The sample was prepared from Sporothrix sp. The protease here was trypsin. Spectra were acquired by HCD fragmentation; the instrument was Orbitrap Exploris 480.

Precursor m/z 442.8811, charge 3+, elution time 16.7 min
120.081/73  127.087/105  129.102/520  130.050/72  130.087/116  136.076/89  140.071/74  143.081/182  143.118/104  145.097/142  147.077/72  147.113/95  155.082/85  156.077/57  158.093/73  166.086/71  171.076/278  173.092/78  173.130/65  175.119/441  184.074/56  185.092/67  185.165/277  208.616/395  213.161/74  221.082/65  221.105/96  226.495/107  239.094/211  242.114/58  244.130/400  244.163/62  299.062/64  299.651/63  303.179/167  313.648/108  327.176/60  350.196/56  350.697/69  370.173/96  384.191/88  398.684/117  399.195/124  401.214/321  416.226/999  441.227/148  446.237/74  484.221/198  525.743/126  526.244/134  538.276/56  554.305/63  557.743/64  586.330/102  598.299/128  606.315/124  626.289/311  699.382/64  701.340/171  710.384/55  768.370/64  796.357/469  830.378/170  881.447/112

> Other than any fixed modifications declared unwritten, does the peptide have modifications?
Yes. To report: oxidation on M3.

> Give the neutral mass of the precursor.
Taking the proton mass 1.00728 off the m/z and then multiplying by 3 gives 1325.621 Da.

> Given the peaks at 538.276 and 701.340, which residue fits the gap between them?
The spacing comes out at 163.064. That corresponds to tyrosine (Y), residue mass 163.063.

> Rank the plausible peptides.
LVM(ox)HEYHPER [very high]

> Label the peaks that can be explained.
175.119 y1, 401.214 y3, 538.276 y4, 701.340 y5, 830.378 y6, 484.221 y7²⁺, 557.743 y8²⁺, 213.161 b2, 626.289 b5, 313.648 b5²⁺, 158.093 y1-NH3, 384.191 y3-NH3, 525.743 y8-CH4SO²⁺, 185.165 a2, 598.299 a5, 136.076 imm. Y, 526.244 y8-CH4SO²⁺ 13C

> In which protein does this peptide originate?
Vacuolar protein sorting/targeting protein 10 (VPS10, A0ABP0C6M1, Sporothrix eucalyptigena), residues 87 to 96.

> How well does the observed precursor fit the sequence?
+2.1 ppm, based on a calculated m/z of 442.8802.